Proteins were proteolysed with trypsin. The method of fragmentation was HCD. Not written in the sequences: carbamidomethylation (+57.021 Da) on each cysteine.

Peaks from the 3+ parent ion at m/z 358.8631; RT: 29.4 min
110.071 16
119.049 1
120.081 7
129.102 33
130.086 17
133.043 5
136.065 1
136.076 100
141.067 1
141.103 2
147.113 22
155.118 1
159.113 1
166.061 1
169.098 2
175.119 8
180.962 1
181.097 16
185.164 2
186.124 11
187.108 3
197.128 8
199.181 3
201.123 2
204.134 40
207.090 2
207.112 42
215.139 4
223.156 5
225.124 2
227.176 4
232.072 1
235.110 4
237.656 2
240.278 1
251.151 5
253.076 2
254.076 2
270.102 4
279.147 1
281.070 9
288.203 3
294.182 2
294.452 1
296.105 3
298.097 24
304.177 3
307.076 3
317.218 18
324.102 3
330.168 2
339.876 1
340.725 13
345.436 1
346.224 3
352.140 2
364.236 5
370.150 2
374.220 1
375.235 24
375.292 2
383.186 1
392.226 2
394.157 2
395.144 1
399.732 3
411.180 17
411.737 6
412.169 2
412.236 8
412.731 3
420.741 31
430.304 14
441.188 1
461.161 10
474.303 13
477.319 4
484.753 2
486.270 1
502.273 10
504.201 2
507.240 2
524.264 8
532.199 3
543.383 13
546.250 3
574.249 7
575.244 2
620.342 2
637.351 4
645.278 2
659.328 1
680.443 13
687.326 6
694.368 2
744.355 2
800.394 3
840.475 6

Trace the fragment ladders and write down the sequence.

The precursor appears at m/z 358.8631 with charge 3+; its neutral mass is 1073.567 Da.

Beginning at water plus a proton (19.018), read the y ions from the C-terminus:
y1 147.113: +128.095 = K
y2 204.134: +57.021 = G
y3 317.218: +113.084 = L/I
y4 430.304: +113.086 = L/I
y5 543.383: +113.079 = L/I
y6 680.443: +137.060 = H
y7 840.475: +160.032 = C(+57.02)
MH+ - last y ion: 234.10 = tentatively A + Y, or F + S, or H + P, order unknown

Reading from the N-terminal end, the b series starts at a proton (1.007):
b2 235.110: +234.103 = tentatively A + Y, or F + S, or H + P, order unknown
b3 395.144: +160.034 = C(+57.02)
b4 532.199: +137.055 = H
b5 645.278: +113.079 = L/I

That gives <gap 234.103>CHLLLGK; these steps do not settle the rest. L stands for leucine or isoleucine, which have the same mass.

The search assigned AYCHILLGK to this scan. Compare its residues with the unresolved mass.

AY weighs 234.100, for the gap of 234.103.
Whole peptide: calculated 1073.569 Da, measured 1073.567.

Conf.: 99%
Ions assigned: 110.071 imm. H, 129.102 y1-H2O, 130.086 y1-NH3, 133.043 imm. C(cam), 136.076 imm. Y, 147.113 y1, 159.113 y3++, 186.124 y2-H2O, 187.108 y2-NH3, 199.181 internal IL-CO, 204.134 y2, 207.112 a2, 223.156 internal HI-CO, 227.176 internal IL, 235.110 b2, 251.151 internal HI, 270.102 internal CH-CO, 296.105 internal YC-CO, 298.097 internal CH, 317.218 y3, 324.102 internal YC, 340.725 y6++, 364.236 internal HIL, 395.144 b3, 411.180 internal CHI, 412.236 y7-NH3++, 420.741 y7++, 430.304 y4, 461.161 internal YCH, 477.319 internal HILL, 502.273 y8++, 504.201 a4, 524.264 internal CHIL, 532.199 b4, 543.383 y5, 645.278 b5, 680.443 y6, 840.475 y7